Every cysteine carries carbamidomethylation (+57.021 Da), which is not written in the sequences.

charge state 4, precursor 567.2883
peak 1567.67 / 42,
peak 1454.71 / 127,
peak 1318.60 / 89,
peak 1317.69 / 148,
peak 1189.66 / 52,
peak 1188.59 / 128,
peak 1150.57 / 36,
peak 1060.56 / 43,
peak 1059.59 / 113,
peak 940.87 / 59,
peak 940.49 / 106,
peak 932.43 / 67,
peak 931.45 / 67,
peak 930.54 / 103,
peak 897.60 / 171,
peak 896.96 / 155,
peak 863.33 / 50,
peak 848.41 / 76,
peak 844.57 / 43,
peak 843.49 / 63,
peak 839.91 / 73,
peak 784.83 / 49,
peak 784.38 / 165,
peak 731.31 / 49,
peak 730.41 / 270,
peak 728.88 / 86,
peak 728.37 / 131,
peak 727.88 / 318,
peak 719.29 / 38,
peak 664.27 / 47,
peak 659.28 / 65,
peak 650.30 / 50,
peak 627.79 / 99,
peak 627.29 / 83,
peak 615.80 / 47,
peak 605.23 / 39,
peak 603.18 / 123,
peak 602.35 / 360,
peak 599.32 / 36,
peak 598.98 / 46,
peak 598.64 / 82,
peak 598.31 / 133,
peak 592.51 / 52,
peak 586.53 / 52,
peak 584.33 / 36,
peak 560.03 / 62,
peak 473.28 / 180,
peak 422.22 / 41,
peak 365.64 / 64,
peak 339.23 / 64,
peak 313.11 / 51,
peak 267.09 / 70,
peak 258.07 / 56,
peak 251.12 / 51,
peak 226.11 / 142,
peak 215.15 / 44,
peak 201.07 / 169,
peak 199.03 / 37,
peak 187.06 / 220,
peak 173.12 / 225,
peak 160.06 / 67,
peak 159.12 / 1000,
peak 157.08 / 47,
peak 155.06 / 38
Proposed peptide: no peptide assigned
Precursor neutral mass: 2265.124 Da

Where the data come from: Enzyme: trypsin. Fragmented using HCD. Fragments were measured at unit resolution, so match them within 0.5 m/z.